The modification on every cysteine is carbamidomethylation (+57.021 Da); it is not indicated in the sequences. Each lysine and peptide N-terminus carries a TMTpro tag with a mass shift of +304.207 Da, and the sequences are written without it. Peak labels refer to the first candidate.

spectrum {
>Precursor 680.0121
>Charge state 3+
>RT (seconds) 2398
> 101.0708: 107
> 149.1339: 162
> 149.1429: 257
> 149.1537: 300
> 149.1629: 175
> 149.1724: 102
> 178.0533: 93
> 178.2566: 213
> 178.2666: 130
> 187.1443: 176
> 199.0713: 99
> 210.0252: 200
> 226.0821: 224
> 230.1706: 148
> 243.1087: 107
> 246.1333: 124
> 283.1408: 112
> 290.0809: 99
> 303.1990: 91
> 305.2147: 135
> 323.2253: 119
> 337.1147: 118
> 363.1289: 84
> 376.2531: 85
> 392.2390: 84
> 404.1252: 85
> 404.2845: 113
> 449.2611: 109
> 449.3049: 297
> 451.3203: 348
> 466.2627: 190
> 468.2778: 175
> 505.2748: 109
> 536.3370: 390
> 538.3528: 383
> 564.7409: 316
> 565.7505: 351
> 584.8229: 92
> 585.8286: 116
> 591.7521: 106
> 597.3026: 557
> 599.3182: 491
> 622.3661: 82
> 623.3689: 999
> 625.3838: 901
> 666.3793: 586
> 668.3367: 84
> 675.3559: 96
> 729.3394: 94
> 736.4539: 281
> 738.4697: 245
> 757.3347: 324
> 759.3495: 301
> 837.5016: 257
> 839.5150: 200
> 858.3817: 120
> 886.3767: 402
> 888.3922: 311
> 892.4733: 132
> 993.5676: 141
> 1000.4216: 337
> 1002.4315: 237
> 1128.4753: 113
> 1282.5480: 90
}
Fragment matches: 101.0708 (imm Q), 305.2147 (cleaved tag), 451.3203 (y1), 468.2778 (b1), 538.3528 (y2), 597.3026 (b2-18), 625.3838 (y3), 738.4697 (y4), 757.3347 (b3-18), 839.5150 (y5), 858.3817 (a4), 886.3767 (b4), 1000.4216 (b5), 1128.4753 (b6), 1282.5480 (b8-18)
Proposed sequence: YM[Oxidation]CE[Dehydrated]NQATISSK (0.45)

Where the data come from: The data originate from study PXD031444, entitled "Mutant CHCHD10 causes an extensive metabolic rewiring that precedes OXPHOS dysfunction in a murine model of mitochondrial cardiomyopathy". Sample organism: Mus musculus. Recorded for this sample: material: heart. Digest: trypsin. Peptides were fragmented with HCD and the spectra were recorded on Orbitrap Fusion Lumos.